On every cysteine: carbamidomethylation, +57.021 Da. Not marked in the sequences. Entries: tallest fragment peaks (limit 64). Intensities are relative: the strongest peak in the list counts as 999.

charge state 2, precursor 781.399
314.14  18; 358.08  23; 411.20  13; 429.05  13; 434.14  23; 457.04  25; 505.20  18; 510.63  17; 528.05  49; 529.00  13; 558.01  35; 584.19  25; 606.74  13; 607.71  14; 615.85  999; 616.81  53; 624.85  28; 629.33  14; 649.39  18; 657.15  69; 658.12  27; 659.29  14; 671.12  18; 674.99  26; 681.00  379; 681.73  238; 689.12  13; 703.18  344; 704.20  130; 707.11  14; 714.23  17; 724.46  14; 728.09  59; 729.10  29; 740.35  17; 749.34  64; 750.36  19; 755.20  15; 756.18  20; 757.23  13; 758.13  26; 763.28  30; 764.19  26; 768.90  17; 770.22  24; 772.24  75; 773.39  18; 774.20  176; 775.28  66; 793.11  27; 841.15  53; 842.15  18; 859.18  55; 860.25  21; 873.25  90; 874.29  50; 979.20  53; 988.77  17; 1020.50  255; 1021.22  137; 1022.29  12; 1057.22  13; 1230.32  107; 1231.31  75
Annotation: 434.14 is y3; 703.18 is y6; 774.20 is y7; 873.25 is y8; 1020.50 is y9; 1230.32 is y11; 615.85 is y11++; 681.00 is y12++; 859.18 is b8; 756.18 is y7-H2O; 770.22 is b7-H2O; 841.15 is b8-H2O; 772.24 is precursor-H2O++; 704.20 is y6 isotope; 775.28 is y7 isotope; 842.15 is b8-H2O isotope; 860.25 is b8 isotope; 874.29 is y8 isotope; 1231.31 is y11 isotope
Candidate sequences:
- ISMPIM[Oxidation]VAPTAMQR (99%)
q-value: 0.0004

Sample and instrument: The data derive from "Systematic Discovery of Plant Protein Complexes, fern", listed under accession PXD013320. The sample was obtained from Ceratopteris richardii. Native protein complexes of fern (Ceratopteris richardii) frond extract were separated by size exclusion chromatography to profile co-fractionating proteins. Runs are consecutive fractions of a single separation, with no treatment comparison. Conditions of this sample: run type: fraction series; material: frond extract; extract: native extract, size exclusion chromatography. Enzyme: trypsin. The data come from Orbitrap Fusion. Fragment masses are of low resolution, good to about 0.5 m/z.